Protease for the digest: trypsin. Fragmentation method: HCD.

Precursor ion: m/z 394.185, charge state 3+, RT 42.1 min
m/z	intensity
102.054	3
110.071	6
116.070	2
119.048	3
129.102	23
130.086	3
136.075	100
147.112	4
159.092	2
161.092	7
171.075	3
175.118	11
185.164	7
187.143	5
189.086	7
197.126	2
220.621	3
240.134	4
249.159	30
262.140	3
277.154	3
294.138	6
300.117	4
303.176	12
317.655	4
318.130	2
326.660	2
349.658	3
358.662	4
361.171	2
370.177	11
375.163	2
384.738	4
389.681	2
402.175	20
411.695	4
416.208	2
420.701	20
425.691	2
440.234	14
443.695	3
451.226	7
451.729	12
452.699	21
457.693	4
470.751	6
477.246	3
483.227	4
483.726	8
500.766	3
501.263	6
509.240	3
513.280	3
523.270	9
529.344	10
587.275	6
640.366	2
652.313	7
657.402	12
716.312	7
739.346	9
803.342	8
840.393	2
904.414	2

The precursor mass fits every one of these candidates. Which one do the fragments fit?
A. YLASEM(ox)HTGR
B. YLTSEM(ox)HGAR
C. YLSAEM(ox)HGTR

YLTSEM(ox)HGAR (B). b and y ions matched in the spectrum: 4 for A, 13 for B and 4 for C.

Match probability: 99%
Fragment matches: {"E immonium": 102.05, "H immonium": 110.07, "Y immonium": 136.08, "int TS-CO": 161.09, "int TS-H2O": 171.08, "y1": 175.12, "int TS": 189.09, "y4(2+)": 220.62, "a2": 249.16, "y5-CH4SO(2+)": 262.14, "b2": 277.15, "y5(2+)": 294.14, "int TSE-H2O": 300.12, "y3": 303.18, "int TSE": 318.13, "y6-CH4SO(2+)": 326.66, "y6-H2O(2+)": 349.66, "y6(2+)": 358.66, "y7-CH4SO(2+)": 370.18, "y7(2+)": 402.18, "y8-CH4SO(2+)": 420.70, "y4": 440.23, "y8-H2O(2+)": 443.70, "y8(2+)": 452.70, "y9(2+)": 509.24, "y5-CH4SO": 523.27, "y5": 587.28, "y6-CH4SO": 652.31, "y6": 716.31, "y7-CH4SO": 739.35, "y7": 803.34, "y8-CH4SO": 840.39}